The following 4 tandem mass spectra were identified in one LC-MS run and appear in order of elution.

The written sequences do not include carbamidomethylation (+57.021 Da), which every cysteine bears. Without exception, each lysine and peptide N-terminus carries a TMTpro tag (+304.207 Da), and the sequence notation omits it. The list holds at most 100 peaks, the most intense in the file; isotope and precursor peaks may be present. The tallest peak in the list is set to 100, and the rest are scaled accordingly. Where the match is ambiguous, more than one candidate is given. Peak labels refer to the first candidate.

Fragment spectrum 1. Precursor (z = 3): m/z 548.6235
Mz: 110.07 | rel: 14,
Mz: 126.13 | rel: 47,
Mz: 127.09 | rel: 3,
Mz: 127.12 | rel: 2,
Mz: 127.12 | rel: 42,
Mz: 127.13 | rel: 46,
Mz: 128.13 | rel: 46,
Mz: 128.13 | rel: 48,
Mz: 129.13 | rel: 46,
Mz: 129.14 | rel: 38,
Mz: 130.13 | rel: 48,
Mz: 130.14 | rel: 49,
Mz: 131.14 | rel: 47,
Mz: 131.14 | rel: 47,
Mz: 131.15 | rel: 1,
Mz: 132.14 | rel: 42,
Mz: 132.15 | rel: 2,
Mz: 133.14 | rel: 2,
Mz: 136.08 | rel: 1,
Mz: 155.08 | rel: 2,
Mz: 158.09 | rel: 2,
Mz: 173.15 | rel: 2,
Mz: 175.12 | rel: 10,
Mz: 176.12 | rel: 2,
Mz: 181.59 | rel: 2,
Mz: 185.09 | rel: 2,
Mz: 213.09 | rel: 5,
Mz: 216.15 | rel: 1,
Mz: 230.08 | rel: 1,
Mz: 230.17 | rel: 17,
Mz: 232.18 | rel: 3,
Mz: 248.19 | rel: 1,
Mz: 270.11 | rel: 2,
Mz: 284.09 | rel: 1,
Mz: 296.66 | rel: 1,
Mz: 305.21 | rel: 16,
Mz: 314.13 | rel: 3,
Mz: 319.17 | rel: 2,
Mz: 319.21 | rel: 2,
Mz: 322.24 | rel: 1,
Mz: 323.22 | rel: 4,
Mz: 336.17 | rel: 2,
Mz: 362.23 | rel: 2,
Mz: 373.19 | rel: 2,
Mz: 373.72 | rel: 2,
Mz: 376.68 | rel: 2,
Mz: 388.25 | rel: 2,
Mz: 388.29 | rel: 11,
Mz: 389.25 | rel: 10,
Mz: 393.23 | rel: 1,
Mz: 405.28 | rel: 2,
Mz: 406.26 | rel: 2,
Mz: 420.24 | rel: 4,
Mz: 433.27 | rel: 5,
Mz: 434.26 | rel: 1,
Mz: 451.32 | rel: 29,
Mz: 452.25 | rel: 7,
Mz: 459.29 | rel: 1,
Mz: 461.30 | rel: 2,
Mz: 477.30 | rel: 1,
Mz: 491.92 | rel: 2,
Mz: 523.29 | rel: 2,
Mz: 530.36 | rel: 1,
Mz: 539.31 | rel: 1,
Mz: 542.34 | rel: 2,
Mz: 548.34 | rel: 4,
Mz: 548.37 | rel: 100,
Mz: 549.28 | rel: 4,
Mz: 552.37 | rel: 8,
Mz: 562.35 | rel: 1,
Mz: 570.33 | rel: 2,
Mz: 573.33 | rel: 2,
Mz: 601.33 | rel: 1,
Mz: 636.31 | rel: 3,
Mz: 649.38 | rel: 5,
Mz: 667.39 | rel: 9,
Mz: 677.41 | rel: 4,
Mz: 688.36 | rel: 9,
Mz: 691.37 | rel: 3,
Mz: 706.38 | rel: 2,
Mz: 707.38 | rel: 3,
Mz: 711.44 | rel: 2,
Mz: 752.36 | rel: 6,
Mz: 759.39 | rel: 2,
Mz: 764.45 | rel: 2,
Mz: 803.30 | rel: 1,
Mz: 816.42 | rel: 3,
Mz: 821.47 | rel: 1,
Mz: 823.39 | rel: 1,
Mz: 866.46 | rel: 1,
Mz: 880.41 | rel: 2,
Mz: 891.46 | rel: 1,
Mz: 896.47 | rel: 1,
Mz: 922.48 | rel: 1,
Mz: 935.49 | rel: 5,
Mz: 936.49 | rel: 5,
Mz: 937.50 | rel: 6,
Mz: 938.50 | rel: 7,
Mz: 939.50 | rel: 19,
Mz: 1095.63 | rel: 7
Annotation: {"451.32": "y1+", "552.37": "y2+", "667.39": "y3+", "764.45": "y4+", "821.47": "y5+", "452.25": "b1+", "523.29": "b2+", "752.36": "b4+", "823.39": "b5+", "880.41": "b6+", "649.38": "y3-H2O+", "373.72": "y4-H2O++", "459.29": "b2-CH4SO+", "573.33": "b3-CH4SO+", "688.36": "b4-CH4SO+", "759.39": "b5-CH4SO+", "816.42": "b6-CH4SO+", "270.11": "internal-GPD", "314.13": "internal-PDT", "305.21": "whole tag", "126.13": "tag reporter", "127.12": "tag reporter", "127.12": "tag reporter", "127.13": "tag reporter", "128.13": "tag reporter", "128.13": "tag reporter", "129.13": "tag reporter", "129.14": "tag reporter", "130.13": "tag reporter", "130.14": "tag reporter", "131.14": "tag reporter", "131.14": "tag reporter", "131.15": "tag reporter", "132.14": "tag reporter", "132.15": "tag reporter", "133.14": "tag reporter"}
Peptide call: M(ox)ANDAGPDTK, probability 99%

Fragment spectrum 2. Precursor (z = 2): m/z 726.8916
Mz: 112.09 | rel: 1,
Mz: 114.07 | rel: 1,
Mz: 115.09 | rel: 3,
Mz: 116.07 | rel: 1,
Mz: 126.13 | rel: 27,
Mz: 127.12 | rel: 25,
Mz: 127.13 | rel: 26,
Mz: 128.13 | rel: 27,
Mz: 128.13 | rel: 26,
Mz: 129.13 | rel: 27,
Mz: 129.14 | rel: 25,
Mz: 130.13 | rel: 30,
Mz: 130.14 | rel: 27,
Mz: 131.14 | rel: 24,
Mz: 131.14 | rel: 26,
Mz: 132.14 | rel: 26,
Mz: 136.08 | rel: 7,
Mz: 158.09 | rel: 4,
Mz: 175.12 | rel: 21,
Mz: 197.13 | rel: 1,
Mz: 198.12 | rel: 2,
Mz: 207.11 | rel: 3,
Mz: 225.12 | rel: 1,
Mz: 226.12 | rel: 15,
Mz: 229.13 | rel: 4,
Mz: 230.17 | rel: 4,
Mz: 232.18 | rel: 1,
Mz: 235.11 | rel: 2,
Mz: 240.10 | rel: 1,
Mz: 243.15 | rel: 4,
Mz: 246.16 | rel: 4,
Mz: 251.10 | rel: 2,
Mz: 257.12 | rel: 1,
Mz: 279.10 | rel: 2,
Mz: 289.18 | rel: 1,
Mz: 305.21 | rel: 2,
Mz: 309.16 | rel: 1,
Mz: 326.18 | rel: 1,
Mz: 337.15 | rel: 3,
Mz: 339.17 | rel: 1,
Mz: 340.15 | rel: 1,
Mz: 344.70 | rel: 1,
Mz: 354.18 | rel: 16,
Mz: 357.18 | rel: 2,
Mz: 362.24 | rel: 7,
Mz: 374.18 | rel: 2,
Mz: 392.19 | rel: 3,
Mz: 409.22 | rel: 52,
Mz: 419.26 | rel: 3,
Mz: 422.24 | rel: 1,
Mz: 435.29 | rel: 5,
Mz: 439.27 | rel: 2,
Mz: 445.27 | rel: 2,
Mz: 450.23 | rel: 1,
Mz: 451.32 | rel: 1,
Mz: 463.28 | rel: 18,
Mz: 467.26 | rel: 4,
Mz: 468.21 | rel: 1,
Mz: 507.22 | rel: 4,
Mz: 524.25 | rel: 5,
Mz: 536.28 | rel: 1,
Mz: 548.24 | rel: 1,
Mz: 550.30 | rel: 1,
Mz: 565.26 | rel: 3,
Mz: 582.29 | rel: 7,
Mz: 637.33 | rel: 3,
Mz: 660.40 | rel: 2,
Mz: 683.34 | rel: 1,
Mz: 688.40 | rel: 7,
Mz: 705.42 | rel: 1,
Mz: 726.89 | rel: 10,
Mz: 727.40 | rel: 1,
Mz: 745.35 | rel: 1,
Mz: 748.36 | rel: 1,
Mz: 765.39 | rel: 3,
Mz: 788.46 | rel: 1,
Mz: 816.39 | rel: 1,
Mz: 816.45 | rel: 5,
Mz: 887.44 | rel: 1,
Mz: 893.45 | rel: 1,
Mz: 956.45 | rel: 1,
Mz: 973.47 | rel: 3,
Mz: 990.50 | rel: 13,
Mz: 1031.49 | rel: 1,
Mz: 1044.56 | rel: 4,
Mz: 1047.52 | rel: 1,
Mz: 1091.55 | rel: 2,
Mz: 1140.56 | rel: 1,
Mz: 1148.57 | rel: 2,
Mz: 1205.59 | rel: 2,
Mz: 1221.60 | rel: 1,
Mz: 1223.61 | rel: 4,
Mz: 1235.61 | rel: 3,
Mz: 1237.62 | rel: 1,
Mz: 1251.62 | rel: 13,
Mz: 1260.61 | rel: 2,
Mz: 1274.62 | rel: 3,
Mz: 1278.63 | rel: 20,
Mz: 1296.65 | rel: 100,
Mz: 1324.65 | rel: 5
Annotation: {"175.12": "y1+", "246.16": "y2+", "409.22": "y3+", "524.25": "y4+", "637.33": "y5+", "765.39": "y6+", "893.45": "y7+", "990.50": "y8+", "1091.55": "y9+", "362.24": "b1+", "463.28": "b2+", "688.40": "b4+", "816.45": "b5+", "1044.56": "b7+", "158.09": "y1-NH3+", "229.13": "y2-NH3+", "392.19": "y3-NH3+", "507.22": "y4-NH3+", "748.36": "y6-NH3+", "973.47": "y8-NH3+", "445.27": "b2-H2O+", "435.29": "a2+", "660.40": "a4+", "788.46": "a5+", "726.89": "prec++", "354.18": "internal-PQQ", "357.18": "internal-QID", "467.26": "internal-PQQI", "582.29": "internal-PQQID", "745.35": "internal-PQQIDY", "112.09": "R-NH3 immonium", "136.08": "Y immonium", "305.21": "whole tag", "126.13": "tag reporter", "127.12": "tag reporter", "127.13": "tag reporter", "128.13": "tag reporter", "128.13": "tag reporter", "129.13": "tag reporter", "129.14": "tag reporter", "130.13": "tag reporter", "130.14": "tag reporter", "131.14": "tag reporter", "131.14": "tag reporter", "132.14": "tag reporter"}
Peptide call: GTPQQIDYAR, probability 99%

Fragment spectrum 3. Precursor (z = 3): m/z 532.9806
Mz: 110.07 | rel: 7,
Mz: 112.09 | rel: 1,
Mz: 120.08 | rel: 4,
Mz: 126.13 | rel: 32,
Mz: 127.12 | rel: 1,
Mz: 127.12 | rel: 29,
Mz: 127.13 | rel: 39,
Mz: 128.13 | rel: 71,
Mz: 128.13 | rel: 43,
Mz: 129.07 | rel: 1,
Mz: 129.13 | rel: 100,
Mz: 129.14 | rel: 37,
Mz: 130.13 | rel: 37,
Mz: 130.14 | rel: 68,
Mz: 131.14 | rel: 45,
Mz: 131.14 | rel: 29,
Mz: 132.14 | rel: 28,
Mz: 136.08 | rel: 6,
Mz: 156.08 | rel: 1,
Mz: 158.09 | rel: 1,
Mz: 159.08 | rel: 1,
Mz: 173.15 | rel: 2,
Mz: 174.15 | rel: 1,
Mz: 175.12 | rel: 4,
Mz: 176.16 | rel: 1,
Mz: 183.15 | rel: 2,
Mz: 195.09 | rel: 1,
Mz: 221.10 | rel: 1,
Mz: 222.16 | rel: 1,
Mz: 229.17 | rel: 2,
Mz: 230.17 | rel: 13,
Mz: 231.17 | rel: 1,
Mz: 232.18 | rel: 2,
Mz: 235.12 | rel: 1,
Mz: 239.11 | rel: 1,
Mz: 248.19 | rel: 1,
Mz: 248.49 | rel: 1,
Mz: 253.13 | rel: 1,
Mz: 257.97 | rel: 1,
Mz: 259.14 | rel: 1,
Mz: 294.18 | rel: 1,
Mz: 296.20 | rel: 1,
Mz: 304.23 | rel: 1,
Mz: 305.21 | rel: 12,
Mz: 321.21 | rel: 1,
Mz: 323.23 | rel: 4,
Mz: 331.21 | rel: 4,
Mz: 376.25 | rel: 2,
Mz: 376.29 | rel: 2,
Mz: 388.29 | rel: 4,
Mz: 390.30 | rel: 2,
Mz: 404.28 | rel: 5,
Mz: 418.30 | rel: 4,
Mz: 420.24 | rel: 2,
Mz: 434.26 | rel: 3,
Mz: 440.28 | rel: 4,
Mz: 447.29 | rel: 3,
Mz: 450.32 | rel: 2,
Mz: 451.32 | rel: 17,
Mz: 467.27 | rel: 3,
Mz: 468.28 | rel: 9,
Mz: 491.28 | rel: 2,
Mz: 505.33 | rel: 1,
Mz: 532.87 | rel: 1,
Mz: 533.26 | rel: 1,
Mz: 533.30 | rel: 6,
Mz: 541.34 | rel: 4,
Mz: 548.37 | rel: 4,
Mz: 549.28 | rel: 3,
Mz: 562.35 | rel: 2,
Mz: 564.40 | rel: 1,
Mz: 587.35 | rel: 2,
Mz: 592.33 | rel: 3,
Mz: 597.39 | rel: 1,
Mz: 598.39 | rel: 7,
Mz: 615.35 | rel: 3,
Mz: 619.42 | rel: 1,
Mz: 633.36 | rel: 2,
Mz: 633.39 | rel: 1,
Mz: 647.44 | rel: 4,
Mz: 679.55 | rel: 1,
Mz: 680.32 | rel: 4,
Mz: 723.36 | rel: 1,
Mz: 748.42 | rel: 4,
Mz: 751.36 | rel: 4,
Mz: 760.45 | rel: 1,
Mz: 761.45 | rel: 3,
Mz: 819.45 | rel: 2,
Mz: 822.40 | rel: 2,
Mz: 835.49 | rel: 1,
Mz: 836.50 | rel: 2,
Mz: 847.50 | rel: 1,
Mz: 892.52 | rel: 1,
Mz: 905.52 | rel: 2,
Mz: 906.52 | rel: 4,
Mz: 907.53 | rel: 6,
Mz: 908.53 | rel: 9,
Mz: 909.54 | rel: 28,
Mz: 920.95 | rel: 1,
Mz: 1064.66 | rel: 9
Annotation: {"451.32": "y1+", "548.37": "y2+", "647.44": "y3+", "376.25": "b1+", "447.29": "b2+", "633.39": "b4+", "748.42": "b5+", "819.45": "b6+", "761.45": "y4-NH3+", "305.21": "whole tag", "126.13": "tag reporter", "127.12": "tag reporter", "127.12": "tag reporter", "127.13": "tag reporter", "128.13": "tag reporter", "128.13": "tag reporter", "129.13": "tag reporter", "129.14": "tag reporter", "130.13": "tag reporter", "130.14": "tag reporter", "131.14": "tag reporter", "131.14": "tag reporter", "132.14": "tag reporter"}
Peptide call: AAVSDAMVPK, probability 90%

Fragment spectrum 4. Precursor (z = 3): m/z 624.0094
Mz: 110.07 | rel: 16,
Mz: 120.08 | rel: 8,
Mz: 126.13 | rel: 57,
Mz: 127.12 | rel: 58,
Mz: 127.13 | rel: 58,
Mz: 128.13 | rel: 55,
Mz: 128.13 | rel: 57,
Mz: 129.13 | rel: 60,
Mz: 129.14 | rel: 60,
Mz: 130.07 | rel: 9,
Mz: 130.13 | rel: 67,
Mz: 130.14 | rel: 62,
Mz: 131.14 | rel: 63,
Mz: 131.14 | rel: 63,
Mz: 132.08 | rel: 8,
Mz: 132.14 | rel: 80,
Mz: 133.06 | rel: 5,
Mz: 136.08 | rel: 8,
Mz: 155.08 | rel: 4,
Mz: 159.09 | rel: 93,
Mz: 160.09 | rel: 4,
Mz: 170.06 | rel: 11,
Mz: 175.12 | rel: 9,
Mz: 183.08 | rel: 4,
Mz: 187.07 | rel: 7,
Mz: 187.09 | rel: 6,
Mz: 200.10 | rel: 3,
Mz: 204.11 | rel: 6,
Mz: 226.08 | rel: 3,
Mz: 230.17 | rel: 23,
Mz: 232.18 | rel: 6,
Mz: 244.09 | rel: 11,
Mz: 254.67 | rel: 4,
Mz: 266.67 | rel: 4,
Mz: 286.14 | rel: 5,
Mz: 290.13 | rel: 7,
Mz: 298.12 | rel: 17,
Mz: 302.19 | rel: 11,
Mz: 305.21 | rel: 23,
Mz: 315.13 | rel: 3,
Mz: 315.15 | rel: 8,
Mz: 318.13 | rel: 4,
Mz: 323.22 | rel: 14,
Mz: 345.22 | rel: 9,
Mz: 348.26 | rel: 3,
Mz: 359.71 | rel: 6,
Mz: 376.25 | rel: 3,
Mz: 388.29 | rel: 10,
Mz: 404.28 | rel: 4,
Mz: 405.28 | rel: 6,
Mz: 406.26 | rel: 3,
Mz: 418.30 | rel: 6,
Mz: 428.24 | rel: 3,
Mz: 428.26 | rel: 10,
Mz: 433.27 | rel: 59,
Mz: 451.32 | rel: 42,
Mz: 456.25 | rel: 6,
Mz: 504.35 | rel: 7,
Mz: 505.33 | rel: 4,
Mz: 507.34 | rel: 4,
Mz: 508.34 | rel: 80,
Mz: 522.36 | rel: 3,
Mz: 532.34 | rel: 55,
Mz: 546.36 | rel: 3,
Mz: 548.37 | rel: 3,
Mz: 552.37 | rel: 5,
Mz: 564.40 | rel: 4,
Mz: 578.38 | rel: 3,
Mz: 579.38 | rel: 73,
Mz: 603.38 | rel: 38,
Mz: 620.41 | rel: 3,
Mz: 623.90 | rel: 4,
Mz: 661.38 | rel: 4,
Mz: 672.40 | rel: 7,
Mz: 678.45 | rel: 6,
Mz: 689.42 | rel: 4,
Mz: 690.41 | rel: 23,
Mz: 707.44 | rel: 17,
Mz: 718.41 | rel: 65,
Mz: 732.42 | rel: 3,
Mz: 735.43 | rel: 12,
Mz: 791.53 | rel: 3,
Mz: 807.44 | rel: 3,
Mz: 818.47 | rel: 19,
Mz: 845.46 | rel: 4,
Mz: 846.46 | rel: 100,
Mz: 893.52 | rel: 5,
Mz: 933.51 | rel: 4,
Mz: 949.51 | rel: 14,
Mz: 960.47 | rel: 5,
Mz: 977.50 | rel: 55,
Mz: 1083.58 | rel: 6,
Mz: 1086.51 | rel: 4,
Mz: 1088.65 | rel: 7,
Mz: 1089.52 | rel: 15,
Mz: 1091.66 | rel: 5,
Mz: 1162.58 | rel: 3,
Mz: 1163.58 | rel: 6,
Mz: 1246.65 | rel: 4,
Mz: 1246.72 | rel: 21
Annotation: {"451.32": "y1+", "508.34": "y2+", "254.67": "y2++", "579.38": "y3+", "707.44": "y4+", "893.52": "y5+", "433.27": "b1+", "532.34": "b2+", "603.38": "b3+", "718.41": "b4+", "846.46": "b5+", "977.50": "b6+", "1163.58": "b7+", "689.42": "y4-H2O+", "690.41": "y4-NH3+", "960.47": "b6-NH3+", "405.28": "a1+", "504.35": "a2+", "818.47": "a5+", "949.51": "a6+", "187.07": "internal-AD", "200.10": "internal-QA", "244.09": "internal-DQ", "286.14": "internal-VAD", "290.13": "internal-MW-CO", "315.13": "internal-ADQ", "315.15": "internal-WQ", "318.13": "internal-MW", "159.09": "W immonium", "305.21": "whole tag", "126.13": "tag reporter", "127.12": "tag reporter", "127.13": "tag reporter", "128.13": "tag reporter", "128.13": "tag reporter", "129.13": "tag reporter", "129.14": "tag reporter", "130.13": "tag reporter", "130.14": "tag reporter", "131.14": "tag reporter", "131.14": "tag reporter", "132.14": "tag reporter", "160.09": "W immonium iso1"}
Peptide call: QVADQMWQAGK, probability 99%

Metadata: Sample origin: Mus musculus. The sample: material: chondrocytes; extract: total protein (unenriched); fraction: 07. Digestion: trypsin. Spectra from Orbitrap Fusion Lumos.